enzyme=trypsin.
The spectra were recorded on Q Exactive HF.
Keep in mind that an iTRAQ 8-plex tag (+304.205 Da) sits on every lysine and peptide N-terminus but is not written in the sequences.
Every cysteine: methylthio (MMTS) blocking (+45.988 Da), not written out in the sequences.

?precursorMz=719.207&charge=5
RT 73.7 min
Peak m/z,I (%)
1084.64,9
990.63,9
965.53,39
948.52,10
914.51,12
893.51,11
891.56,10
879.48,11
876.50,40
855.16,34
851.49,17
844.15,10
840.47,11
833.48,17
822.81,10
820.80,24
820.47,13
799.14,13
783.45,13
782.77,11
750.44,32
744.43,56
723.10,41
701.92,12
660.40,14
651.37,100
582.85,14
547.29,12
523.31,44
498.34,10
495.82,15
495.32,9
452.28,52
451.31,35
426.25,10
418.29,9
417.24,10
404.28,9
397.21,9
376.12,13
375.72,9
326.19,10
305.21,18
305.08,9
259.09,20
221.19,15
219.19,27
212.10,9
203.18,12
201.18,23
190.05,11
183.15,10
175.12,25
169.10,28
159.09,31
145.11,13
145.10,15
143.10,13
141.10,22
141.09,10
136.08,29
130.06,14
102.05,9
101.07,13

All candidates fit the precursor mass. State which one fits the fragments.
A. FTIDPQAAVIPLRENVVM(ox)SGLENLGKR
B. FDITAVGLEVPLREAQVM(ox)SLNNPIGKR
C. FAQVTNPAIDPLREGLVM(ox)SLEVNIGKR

C.

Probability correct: 0.99
Assignments:
175.12: y1+ +R
891.56: y5+
990.63: y6+ +V
495.82: y6++
660.40: y9++ +SLE
783.45: y11++ +VM(ox)
744.43: y17+++
782.77: y18+++ +D
820.47: y19+++ +I
844.15: y20+++ +A
876.50: y21+++ +P
914.51: y22+++ +N
452.28: b1+ +F
523.31: b2+ +A
651.37: b3+ +Q
750.44: b4+ +V
851.49: b5+ +T
965.53: b6+ +N
833.48: b5-H2O+
495.32: a2+
141.10: internal PA-CO
169.10: internal PA
212.10: internal NP
397.21: internal PAID
101.07: imm Q
102.05: imm E
305.21: intact tag
820.80: y19+++ isotope